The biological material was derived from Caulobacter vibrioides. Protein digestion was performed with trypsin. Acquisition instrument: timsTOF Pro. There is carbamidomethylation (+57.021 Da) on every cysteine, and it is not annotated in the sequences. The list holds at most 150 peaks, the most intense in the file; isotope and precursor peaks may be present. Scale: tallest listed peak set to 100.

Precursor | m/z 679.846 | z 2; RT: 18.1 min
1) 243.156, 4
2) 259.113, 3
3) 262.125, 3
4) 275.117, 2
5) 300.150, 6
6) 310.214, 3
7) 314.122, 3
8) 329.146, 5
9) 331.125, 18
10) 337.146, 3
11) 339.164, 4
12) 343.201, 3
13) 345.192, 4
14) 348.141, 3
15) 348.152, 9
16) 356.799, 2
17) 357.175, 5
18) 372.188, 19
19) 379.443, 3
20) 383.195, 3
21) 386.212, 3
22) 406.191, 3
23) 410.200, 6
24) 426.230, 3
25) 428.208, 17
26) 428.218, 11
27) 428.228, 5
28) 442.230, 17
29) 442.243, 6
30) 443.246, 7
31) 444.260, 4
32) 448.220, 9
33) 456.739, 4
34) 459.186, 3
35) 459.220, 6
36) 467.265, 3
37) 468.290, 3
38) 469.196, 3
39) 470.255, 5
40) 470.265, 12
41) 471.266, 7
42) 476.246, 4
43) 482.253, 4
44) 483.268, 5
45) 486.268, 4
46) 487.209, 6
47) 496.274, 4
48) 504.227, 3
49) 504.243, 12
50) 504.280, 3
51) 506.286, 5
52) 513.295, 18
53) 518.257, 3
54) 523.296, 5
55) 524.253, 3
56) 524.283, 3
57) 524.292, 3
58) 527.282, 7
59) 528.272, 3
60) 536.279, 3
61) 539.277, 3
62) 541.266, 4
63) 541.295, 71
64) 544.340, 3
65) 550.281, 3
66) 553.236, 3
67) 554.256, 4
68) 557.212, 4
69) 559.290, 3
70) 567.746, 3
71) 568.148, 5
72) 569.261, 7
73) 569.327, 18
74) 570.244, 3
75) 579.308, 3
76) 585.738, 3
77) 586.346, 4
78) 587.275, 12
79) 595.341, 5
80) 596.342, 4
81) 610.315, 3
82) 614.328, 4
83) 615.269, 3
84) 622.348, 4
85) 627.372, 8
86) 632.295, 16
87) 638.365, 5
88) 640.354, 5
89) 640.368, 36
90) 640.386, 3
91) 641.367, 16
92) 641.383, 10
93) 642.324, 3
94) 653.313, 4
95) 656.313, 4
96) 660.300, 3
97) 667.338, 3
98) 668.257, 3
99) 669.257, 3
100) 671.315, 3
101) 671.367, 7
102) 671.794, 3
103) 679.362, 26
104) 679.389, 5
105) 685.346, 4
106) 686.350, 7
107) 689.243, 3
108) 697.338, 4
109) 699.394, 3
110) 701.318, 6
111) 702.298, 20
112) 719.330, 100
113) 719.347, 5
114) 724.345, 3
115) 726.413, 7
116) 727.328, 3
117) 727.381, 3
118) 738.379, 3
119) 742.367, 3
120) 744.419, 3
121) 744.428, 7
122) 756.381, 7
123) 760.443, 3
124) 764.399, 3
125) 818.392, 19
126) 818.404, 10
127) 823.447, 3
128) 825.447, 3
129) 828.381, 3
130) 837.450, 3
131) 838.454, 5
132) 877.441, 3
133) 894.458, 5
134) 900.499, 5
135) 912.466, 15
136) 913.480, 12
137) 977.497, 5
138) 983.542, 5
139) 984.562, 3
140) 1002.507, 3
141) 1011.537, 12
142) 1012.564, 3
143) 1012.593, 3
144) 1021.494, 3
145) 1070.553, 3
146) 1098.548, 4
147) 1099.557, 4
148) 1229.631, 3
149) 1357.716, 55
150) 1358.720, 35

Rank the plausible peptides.
AVADALVSQGVSQN (99%)

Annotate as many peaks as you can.
y3 at 348.152; y5 at 504.243; y6 at 632.295; y7 at 719.330; y8 at 818.404; y10 at 1002.507; b4 at 357.175; b5 at 428.218; b6 at 541.295; b7 at 640.368; b10 at 912.466; b11 at 1011.537; y3-NH3 at 331.125; y5-NH3 at 487.209; y6-NH3 at 615.269; y7-H2O at 701.318; y7-NH3 at 702.298; y11-H2O at 1099.557; b4-H2O at 339.164; b5-H2O at 410.200; b6-H2O at 523.296; b7-H2O at 622.348; b9-H2O at 837.450; b10-H2O at 894.458; a11 at 983.542; int VSQG at 372.188; b7 M+1 at 641.367

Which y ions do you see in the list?
y3, y5, y6, y7, y8 and y10.

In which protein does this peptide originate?
OmpA-like domain-containing protein (CA606_16780, A0A290MZK5), residues 355 to 368.